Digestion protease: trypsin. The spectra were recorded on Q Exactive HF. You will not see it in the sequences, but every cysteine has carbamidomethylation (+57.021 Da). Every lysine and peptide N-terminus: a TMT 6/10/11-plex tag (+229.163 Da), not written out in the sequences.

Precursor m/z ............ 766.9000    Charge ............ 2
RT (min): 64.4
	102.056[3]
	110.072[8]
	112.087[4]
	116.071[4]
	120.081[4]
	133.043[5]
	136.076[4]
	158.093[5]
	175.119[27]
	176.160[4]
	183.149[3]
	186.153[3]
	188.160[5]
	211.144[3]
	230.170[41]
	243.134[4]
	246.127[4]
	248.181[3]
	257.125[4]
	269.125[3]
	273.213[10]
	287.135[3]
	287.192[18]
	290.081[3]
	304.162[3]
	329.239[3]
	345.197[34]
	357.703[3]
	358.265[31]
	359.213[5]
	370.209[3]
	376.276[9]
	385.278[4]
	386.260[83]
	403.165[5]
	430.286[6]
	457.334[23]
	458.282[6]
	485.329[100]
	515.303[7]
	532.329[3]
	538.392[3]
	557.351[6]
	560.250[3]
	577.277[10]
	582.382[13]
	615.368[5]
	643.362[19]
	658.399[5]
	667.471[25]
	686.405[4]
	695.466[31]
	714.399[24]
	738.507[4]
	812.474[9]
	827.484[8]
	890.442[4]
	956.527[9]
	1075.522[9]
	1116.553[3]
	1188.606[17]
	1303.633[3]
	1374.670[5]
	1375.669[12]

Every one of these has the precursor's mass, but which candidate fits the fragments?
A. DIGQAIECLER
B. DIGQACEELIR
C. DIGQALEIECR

Result: A, DIGQAIECLER. Compare the matched b and y ions: 14 for A, 9 for B and 12 for C.

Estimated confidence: secure
What each peak is: imm(E) (102.056), imm(R-NH3) (112.087), imm(C(cam)) (133.043), y1-NH3+ (158.093), y1+ (175.119), cleaved tag (230.170), int GQA (257.125), y2-NH3+ (287.135), y2+ (304.162), b1+ (345.197), int IGQA (370.209), int IEC (403.165), a2+ (430.286), b2+ (458.282), b3+ (515.303), y4-NH3+ (560.250), y4+ (577.277), a4+ (615.368), b4+ (643.362), a5+ (686.405), b5+ (714.399), b6+ (827.484), y7+ (890.442), b7+ (956.527), y9+ (1075.522), b8+ (1116.553), y10+ (1188.606)